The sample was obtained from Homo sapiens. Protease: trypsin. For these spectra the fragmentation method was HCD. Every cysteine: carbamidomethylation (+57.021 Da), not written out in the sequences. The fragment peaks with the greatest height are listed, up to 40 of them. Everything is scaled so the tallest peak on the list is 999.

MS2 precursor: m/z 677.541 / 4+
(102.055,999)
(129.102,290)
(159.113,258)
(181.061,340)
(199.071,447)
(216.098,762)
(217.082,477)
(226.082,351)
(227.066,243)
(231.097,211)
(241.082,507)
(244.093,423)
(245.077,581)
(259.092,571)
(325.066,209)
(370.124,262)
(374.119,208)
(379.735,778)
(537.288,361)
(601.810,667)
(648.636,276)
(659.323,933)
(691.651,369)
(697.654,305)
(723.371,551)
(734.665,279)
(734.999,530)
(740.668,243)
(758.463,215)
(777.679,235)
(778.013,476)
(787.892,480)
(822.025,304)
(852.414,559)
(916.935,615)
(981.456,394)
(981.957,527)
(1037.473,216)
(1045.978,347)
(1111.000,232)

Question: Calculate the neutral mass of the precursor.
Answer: 2706.135 Da, from (m/z − 1.00728) × 4.

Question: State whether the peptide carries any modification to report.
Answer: No reportable modification.

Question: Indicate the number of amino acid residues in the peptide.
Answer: The peptide is 23 residues long.

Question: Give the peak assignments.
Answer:
* 758.463 = y7
* 379.735 = y7^2+
* 537.288 = y10^2+ +AED
* 601.810 = y11^2+ +E
* 659.323 = y12^2+ +D
* 723.371 = y13^2+ +K
* 787.892 = y14^2+ +E
* 852.414 = y15^2+ +E
* 916.935 = y16^2+ +E
* 981.456 = y17^2+ +E
* 1045.978 = y18^2+ +E
* 697.654 = y18^3+
* 740.668 = y19^3+ +E
* 822.025 = y21^3+ +DE
* 244.093 = b2 +NE
* 1037.473 = y18-NH3^2+
* 226.082 = b2-H2O
* 227.066 = b2-NH3
* 216.098 = a2
* 217.082 = int(ED-CO)
* 231.097 = int(EE-CO)
* 241.082 = int(EE-H2O)
* 245.077 = int(ED)
* 259.092 = int(EE)
* 374.119 = int(EDE)
* 102.055 = E immonium
* 981.957 = y17^2+ 13C

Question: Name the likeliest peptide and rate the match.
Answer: NEDEEEEEEEKDEAEDLLGRGSR
Reliability: 0.99
Competing matches: nothing close

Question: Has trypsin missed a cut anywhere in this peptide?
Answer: 2, on the C-terminal side of K11 and R20.

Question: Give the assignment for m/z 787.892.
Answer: The peak at m/z 787.892 is assigned to y14^2+, which represents the last 14 residues (EKDEAEDLLGRGSR), charge 2+.

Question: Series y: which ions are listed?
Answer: y7, y10, y11, y12, y13, y14, y15, y16, y17, y18, y19 and y21.

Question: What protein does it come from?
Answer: FACT complex subunit SPT16 (SUPT16H, Q9Y5B9), residues 434 to 456.